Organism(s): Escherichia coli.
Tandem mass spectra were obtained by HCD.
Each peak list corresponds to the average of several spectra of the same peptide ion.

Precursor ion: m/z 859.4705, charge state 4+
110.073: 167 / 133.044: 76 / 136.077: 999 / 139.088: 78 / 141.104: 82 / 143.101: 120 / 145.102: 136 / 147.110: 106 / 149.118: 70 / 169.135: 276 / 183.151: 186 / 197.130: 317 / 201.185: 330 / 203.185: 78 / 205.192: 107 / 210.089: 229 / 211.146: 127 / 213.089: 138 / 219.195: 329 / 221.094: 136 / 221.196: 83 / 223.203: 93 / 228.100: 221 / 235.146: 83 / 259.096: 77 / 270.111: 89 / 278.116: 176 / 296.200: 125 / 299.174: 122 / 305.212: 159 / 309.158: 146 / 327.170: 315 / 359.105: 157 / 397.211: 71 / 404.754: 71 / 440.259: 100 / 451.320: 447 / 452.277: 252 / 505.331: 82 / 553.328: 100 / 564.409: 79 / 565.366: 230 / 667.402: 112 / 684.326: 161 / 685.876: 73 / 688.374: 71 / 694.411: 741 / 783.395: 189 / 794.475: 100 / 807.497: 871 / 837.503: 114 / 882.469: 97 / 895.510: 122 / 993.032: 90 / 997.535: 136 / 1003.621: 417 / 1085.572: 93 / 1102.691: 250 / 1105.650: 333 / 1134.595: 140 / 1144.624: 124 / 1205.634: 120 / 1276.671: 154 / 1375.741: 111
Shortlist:
* [+304.2054]-FIEIPVVYGGAGGPDLAVVAAHC[+57.0215]GLSEK[+304.2054] [0.99]
Modifications: an iTRAQ 8-plex tag on the N-terminus, carbamidomethylation on C23 and an iTRAQ 8-plex tag on K28
Calculated mass: 3433.8529 Da
Matched intensity: 60%
Bond coverage: 15 of 27
Protein: 5-oxoprolinase subunit B (pxpB, P0AAV4)
Protein's organism: Escherichia coli
What each peak is:
110.073  imm H
133.044  imm C(cam)
136.077  imm Y
169.135  internal-PV-CO
183.151  internal-IP-CO
197.130  internal-PV
211.146  internal-IP
213.089  internal-PD
221.094  internal-YG
270.111  internal-GPD
278.116  internal-YGG
296.200  internal-PVV
305.212  tag ion
397.211  internal-PDLA
451.320  y1
565.366  b2
667.402  y3
688.374  y10++
694.411  b3
807.497  b4
837.503  y5
993.032  y17++
997.535  y6
1003.621  b6
1085.572  y20++
1102.691  b7
1134.595  y7
1205.634  y8
1276.671  y9
1375.741  y10